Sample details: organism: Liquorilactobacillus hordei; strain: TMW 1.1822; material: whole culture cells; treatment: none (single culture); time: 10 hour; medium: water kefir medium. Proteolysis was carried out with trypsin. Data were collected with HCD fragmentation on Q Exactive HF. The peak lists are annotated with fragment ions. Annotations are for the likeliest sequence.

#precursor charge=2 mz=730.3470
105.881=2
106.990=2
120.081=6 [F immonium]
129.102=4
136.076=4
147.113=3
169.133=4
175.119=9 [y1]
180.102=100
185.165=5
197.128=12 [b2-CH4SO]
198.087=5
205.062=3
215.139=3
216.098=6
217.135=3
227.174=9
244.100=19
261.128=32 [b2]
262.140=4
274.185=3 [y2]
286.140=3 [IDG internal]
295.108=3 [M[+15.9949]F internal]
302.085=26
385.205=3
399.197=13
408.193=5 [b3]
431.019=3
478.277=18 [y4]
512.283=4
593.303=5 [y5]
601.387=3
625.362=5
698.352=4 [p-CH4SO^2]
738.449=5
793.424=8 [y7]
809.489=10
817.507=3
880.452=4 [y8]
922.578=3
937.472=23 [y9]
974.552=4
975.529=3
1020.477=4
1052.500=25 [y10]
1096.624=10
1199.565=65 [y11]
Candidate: LM[+15.9949]FDGSSIDGFVR (confidence 99%)
Modified residues: oxidation on M2
Chemical formula: C64H98N16O21S
Calculated mass: 1458.6813 Da
Error: -1.3 ppm
Explained intensity: 45%
Cleavages seen: 9 of 12
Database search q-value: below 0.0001
Neutral mass: 1458.679 Da
Residues the ladder does not order: L1-M2, S7-I8, G10-F11